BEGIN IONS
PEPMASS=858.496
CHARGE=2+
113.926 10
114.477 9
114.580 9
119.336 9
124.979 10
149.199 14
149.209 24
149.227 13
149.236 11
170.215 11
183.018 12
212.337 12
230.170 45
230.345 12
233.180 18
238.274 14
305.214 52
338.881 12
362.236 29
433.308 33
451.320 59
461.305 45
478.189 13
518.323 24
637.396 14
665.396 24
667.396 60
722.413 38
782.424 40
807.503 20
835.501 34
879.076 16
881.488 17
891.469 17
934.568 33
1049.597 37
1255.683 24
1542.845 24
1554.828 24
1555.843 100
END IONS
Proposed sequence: [TMTpro]-GVGFGLVDSEK[TMTpro] (very strong)
Elemental formula: C65[13C]14H128N14[15N]4O23 | Bonds covered: 9 of 10 | From protein: Calsequestrin-1 (Casq1, O09165) | Residues the ladder does not order: S9-E10
Fragment ions: y(1) +K[TMTpro] = 451.320, y(3) +SE = 667.396, y(4) +D = 782.424, y(5) +V = 881.488, y(9) = 1255.683, b(1) +[TMTpro]-G = 362.236, b(2) +V = 461.305, b(3) +G = 518.323, b(4) +F = 665.396, b(5) +G = 722.413, b(6) +L = 835.501, b(7) +V = 934.568, b(8) +D = 1049.597, a(2) = 433.308, a(4) = 637.396, a(6) = 807.503, cleaved tag = 305.214

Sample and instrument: This one is from Mus musculus. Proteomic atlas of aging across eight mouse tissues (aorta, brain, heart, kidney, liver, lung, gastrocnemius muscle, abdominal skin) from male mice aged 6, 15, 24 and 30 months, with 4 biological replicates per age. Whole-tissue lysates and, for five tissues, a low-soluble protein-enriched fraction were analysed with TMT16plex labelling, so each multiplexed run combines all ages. Conditions of this sample: strain: C57BL/6J; genotype: wild type; mixed in run: ages 6, 15, 24 and 30 months. Digestion of the proteins employed trypsin. The data come from Orbitrap Fusion Lumos.